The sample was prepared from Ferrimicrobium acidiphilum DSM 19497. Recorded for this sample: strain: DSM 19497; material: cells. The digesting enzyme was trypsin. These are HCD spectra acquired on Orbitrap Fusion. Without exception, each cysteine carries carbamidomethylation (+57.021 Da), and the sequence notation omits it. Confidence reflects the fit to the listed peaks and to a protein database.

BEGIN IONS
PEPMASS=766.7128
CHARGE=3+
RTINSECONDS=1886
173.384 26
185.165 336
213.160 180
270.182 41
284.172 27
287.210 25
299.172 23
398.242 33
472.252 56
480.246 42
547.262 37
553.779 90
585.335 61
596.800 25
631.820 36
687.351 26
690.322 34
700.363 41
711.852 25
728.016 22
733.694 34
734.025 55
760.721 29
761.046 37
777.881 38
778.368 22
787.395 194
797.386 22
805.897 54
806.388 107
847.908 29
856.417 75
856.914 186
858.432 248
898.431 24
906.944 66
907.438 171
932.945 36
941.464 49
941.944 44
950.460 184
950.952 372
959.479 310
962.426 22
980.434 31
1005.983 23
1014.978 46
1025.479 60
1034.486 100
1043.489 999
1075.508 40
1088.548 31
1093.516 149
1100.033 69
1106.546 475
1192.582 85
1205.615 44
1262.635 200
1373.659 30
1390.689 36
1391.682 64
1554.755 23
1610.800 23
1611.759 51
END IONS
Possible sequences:
#1 VLGQSTTGYQ[Deamidated]GVFTASDLSTHK, 0.90
Molecular formula: C100H156N26O36; Calculated mass: 2297.1176 Da; Intensity explained: 83%; Cleavages seen: 18 of 21; Protein's organism: Ferrimicrobium acidiphilum; Order not fixed by the main ion series: S5-T6, S19-T20, H21-K22
Peak identities: 185.165 = a2, 213.160 = b2, 270.182 = b3, 284.172 = y2, 299.172 = int(LGQ), 398.242 = b4, 472.252 = y4, 480.246 = y9^2, 553.779 = y10^2, 585.335 = y5, 631.820 = y12^2, 700.363 = y6, 733.694 = y21^3, 734.025 = y21^3 isotope, 761.046 = p-NH3^3, 777.881 = y14^2, 787.395 = y7, 797.386 = y15-H2O^2, 806.388 = y15^2, 847.908 = y16-H2O^2, 856.914 = y16^2, 858.432 = y8, 898.431 = y17-H2O^2, 941.464 = y9-H2O, 941.944 = y18-H2O^2, 950.952 = y18^2, 959.479 = y9, 1005.983 = y19-H2O^2, 1014.978 = y19^2, 1034.486 = y20-H2O^2, 1043.489 = y20^2, 1075.508 = b11-H2O, 1088.548 = y10-H2O, 1093.516 = b11, 1100.033 = y21^2, 1106.546 = y10, 1192.582 = b12, 1205.615 = y11, 1262.635 = y12, 1373.659 = y13-H2O, 1391.682 = y13, 1554.755 = y14, 1611.759 = y15